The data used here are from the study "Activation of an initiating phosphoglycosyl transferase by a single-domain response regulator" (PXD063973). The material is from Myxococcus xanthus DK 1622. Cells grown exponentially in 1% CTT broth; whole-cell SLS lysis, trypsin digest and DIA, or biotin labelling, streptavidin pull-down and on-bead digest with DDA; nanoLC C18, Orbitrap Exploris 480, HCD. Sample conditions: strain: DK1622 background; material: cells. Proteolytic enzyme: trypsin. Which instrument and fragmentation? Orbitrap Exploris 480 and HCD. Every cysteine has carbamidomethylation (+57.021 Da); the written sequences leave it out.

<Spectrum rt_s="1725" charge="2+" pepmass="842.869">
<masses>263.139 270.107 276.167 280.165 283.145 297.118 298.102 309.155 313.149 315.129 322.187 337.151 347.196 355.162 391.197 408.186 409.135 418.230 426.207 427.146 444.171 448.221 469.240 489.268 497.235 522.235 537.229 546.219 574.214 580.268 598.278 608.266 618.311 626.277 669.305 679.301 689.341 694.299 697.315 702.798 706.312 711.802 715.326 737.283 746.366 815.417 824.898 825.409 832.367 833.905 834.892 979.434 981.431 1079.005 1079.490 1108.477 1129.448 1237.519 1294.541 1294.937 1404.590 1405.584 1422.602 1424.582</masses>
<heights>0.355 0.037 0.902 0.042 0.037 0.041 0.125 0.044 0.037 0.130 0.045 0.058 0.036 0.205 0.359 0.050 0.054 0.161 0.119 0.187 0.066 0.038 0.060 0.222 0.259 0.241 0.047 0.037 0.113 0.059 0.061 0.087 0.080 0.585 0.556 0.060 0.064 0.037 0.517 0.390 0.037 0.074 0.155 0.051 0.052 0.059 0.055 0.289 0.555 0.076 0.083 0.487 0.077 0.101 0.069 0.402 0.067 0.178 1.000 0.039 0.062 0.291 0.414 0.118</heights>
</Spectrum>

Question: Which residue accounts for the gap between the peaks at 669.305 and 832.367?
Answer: The observed gap, 163.062, agrees with the residue mass of tyrosine (Y), 163.063.

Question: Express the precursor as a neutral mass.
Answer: It is 1683.723 Da, since (m/z − 1.00728) × 2 gives that value.

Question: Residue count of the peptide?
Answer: 13 residues.

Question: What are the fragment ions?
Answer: y2 at 276.167, y4 at 522.235, y5 at 669.305, y6 at 832.367, y7 at 979.434, y8 at 1108.477, y9 at 1237.519, y11 at 1422.602, y11^2+ at 711.802, b2 at 263.139, b3 at 391.197, b4 at 448.221, b6 at 706.312, b10 at 1294.541, y11-H2O at 1404.590, y11-NH3 at 1405.584, y11-H2O^2+ at 702.798, QGE-H2O internal at 297.118, QGE internal at 315.129, QGEE internal at 444.171

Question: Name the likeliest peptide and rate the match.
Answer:
#1 YVQGEEFYFMDTR (near certain)

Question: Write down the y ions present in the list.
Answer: y2, y4, y5, y6, y7, y8, y9 and y11.